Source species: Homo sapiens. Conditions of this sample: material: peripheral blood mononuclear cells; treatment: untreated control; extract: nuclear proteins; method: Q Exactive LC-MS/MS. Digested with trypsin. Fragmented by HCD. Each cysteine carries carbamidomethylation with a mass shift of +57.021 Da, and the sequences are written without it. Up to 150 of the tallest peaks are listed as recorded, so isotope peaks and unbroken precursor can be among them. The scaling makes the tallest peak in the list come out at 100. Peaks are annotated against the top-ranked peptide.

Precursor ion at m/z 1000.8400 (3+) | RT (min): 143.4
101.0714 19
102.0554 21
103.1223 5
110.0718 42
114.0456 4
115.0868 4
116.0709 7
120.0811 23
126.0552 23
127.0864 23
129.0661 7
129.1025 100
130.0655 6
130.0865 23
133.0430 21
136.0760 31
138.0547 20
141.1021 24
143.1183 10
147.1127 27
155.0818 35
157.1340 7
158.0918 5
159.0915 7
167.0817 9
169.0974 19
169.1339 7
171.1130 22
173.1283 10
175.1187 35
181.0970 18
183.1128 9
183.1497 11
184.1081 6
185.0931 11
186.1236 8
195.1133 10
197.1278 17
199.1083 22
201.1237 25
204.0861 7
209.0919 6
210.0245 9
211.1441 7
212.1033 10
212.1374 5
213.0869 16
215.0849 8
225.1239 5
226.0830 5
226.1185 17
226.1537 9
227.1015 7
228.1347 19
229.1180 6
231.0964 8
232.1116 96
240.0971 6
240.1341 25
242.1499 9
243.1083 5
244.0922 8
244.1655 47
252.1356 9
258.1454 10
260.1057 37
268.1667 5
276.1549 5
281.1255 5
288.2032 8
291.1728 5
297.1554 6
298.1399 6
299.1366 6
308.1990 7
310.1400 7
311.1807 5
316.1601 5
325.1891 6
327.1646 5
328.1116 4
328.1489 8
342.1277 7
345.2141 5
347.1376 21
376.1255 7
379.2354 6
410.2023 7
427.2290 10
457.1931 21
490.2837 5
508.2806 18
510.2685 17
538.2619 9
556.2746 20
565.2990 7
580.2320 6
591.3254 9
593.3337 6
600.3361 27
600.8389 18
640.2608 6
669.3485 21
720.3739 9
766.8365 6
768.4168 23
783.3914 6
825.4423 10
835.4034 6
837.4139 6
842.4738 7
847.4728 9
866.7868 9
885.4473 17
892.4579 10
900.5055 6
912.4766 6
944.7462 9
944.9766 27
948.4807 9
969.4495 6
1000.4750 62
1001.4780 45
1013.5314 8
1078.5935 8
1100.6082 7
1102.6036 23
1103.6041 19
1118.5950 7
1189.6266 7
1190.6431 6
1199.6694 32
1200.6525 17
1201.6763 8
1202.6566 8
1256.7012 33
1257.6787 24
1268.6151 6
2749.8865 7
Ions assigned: {"147.1127": "y(1) +K", "244.1655": "y(2) +P", "345.2141": "y(3) +T", "1102.6036": "y(10)", "1199.6694": "y(11) +P", "600.3361": "y(11) 2+", "260.1057": "b(2) +CV", "347.1376": "b(3) +S", "129.1025": "y(1)-H2O", "130.0865": "y(1)-NH3", "226.1537": "y(2)-H2O", "591.3254": "y(11)-H2O 2+", "133.0430": "a(1)", "232.1116": "a(2)", "252.1356": "internal GPP", "281.1255": "internal NPS-H2O", "299.1366": "internal NPS", "308.1990": "internal PPL", "325.1891": "internal LNP", "376.1255": "internal SCQ", "379.2354": "internal PPLA", "427.2290": "internal PSNK", "556.2746": "internal PSNKE", "101.0714": "imm. Q", "102.0554": "imm. E", "120.0811": "imm. F", "600.8389": "y(11) 2+ isotope", "1103.6041": "y(10) isotope"}
ID: CVSCQNLNPSNKELVGPPLAETVFTPK at M+1
Certainty: fairly high
Mods: only the fixed ones; Formula: C130H211N35O42S2; Theoretical neutral mass: 2998.4892 Da; From protein: E3 SUMO-protein ligase RanBP2 (RANBP2, P49792); Location: 1372-1398; Species: Homo sapiens; Neutral mass: 2999.498 Da (M+1 peak)